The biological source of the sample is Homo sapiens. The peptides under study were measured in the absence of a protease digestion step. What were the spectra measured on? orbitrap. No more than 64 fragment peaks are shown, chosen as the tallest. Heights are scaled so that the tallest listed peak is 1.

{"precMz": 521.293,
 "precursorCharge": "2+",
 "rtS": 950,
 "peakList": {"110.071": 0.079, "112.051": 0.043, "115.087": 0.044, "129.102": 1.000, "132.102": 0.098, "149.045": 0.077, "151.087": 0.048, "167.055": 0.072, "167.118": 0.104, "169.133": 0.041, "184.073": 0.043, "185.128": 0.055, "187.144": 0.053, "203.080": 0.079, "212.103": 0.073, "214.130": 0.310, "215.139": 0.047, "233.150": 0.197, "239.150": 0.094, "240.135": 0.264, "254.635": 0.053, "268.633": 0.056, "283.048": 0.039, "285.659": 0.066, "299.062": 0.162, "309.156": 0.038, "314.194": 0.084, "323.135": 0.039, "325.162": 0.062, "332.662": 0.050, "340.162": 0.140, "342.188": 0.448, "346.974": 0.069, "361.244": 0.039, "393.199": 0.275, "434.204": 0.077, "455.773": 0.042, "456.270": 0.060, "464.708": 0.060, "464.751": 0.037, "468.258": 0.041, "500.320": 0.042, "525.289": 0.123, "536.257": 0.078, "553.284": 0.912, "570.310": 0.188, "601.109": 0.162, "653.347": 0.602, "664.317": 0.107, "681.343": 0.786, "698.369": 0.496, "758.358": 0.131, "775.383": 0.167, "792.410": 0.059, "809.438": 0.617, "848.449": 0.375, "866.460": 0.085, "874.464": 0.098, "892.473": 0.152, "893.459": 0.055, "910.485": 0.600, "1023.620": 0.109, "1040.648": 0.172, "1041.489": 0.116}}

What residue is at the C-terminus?
L/I (leucine or isoleucine).

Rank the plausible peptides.
1. GRQPNQKTL (0.99)

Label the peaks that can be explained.
553.284 -> b5, 681.343 -> b6, 809.438 -> b7, 653.347 -> a6, 910.485 -> b8, 342.188 -> b3, 214.130 -> b2, 233.150 -> y2, 892.473 -> b8-H2O, 340.162 -> int(QPN), 525.289 -> a5, 664.317 -> b6-NH3, 132.102 -> y1, 314.194 -> a3, 536.257 -> b5-NH3, 212.103 -> int(PN), 325.162 -> b3-NH3, 792.410 -> b7-NH3, 268.633 -> b5-NH3²⁺, 893.459 -> b8-NH3, 332.662 -> b6-NH3²⁺, 215.139 -> y2-H2O, 468.258 -> int(PNQK), 361.244 -> y3

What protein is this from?
Pro-interleukin-16 (IL16, Q14005), residues 926 to 934.

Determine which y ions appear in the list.
y1, y2 and y3.